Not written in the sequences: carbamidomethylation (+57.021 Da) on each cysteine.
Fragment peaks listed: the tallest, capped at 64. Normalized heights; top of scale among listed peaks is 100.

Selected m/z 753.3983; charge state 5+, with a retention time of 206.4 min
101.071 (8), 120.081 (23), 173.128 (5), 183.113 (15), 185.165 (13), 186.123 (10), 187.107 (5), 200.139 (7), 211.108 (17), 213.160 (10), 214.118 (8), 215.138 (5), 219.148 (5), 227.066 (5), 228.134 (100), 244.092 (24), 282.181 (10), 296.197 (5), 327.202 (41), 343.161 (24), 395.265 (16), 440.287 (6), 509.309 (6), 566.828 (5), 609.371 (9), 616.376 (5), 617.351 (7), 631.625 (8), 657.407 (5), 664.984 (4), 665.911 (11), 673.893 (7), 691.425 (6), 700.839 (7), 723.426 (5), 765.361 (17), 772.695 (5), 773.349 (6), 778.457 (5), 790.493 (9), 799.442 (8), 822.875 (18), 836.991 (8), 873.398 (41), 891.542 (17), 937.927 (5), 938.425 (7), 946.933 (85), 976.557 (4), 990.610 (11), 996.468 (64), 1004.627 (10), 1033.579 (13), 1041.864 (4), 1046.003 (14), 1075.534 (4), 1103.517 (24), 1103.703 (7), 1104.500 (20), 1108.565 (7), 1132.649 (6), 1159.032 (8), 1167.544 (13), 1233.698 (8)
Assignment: LNVITVGPRGPLLVQDVVFTDEMAHFDRERIPE, almost certain, 99%
Mods: none | Molecular formula: C168H268N46O50S | Theoretical neutral mass: 3761.9563 Da | Mass error: -0.3 ppm | Protein's organism: Homo sapiens | Observed mass: 3761.955 Da
What each peak is: {"101.07": "imm(Q)", "120.08": "imm(F)", "185.17": "int. VI-CO", "186.12": "int. NV-CO", "200.14": "a2+", "211.11": "b2-NH3+", "213.16": "int. VI", "214.12": "int. NV", "215.14": "int. IT", "228.13": "b2+", "244.09": "int. QD", "327.20": "b3+", "343.16": "int. VQD", "440.29": "b4+", "609.37": "b12++", "631.63": "y15+++", "657.41": "b13-NH3++", "665.91": "b13++", "700.84": "y11++", "765.36": "y12++", "799.44": "y6+", "822.88": "y13++", "836.99": "b16++", "873.40": "y14++", "937.93": "y15-H2O++", "938.43": "y15-NH3++", "946.93": "y15++", "996.47": "y16++", "1041.86": "y27+++", "1046.00": "y17++", "1103.52": "y18++", "1108.57": "y29+++", "1159.03": "y19-NH3++", "1167.54": "y19++"}

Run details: Sample from Homo sapiens. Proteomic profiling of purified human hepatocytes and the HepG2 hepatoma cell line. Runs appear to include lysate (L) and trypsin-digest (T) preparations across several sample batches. Sample conditions: method: Q Exactive, LC-MS/MS. Fragmentation mode: HCD.